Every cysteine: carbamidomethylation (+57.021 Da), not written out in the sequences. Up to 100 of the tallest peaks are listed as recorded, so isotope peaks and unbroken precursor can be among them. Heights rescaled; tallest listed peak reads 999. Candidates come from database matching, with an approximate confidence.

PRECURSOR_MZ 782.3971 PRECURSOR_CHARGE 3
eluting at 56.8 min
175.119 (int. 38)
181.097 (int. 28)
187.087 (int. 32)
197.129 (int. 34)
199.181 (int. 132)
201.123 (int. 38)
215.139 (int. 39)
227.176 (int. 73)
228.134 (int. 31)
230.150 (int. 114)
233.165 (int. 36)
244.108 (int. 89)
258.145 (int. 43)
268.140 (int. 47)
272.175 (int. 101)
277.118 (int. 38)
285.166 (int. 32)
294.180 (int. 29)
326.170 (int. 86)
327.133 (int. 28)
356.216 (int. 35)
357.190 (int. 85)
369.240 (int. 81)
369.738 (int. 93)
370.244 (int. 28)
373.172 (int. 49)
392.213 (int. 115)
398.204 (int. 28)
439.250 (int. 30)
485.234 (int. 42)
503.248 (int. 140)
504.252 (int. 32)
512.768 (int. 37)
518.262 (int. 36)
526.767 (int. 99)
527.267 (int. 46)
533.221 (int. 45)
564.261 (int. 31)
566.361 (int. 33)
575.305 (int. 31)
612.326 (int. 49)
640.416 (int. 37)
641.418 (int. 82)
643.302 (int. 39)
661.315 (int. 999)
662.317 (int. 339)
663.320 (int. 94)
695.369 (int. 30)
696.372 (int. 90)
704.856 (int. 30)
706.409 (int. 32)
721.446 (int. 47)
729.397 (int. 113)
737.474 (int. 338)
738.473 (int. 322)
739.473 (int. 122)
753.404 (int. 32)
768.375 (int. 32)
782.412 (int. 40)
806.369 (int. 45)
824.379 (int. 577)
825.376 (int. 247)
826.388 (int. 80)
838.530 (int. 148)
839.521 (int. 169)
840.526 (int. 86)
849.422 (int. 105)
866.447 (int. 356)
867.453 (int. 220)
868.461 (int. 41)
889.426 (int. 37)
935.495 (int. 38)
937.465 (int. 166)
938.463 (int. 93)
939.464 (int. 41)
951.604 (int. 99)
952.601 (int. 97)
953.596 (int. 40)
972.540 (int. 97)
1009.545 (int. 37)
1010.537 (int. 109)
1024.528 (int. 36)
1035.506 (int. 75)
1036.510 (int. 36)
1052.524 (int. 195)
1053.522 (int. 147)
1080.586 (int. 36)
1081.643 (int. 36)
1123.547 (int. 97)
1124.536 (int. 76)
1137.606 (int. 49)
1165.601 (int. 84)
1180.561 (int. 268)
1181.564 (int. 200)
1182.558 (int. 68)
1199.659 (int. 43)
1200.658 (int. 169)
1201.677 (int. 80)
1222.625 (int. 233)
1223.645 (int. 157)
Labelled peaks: 564.261 (y6); 661.315 (y7); 824.379 (y8); 937.465 (y9); 1123.547 (y10); 1180.561 (y11); 285.166 (b2); 866.447 (b8); 1052.524 (b9); 526.767 (b9^2); 1165.601 (b10); 1222.625 (b11); 704.856 (b12^2); 230.150 (y2-H2O); 643.302 (y7-H2O); 806.369 (y8-H2O); 268.140 (b2-NH3); 849.422 (b8-NH3); 1035.506 (b9-NH3); 518.262 (b9-NH3^2); 1024.528 (a9); 244.108 (int(GW)); 357.190 (int(WIG)); 527.267 (b9^2+i); 662.317 (y7+i); 663.320 (y7+2i); 825.376 (y8+i); 867.453 (b8+i); 868.461 (b8+2i); 938.463 (y9+i); 939.464 (y9+2i); 1036.510 (b9-NH3+i); 1053.522 (b9+i); 1181.564 (y11+i); 1182.558 (y11+2i)
Possible identities:
  QRPGQGLEWIGWIYPGSGN[Deamidated]TK (moderate)
Observed mass: 2344.169 Da

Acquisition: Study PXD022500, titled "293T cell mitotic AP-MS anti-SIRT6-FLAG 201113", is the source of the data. The sample originates from Homo sapiens. The study asks how SIRT6 and the anaphase-promoting complex (APC/C) regulate each other during mitosis. HEK293T cells stably expressing FLAG-tagged SIRT6 or an empty vector were arrested in mitosis with paclitaxel, and anti-FLAG immunoprecipitates were analysed by affinity purification mass spectrometry to find SIRT6 interaction partners. Sample conditions: strain: HEK293T; material: cells; treatment: paclitaxel (mitotic arrest); time: mitosis; medium: DMEM with 10% fetal bovine serum; extract: anti-FLAG immunoprecipitation, in-gel digest. Proteins were proteolysed with trypsin. For these measurements the instrument was Q Exactive HF and fragmentation was done by HCD.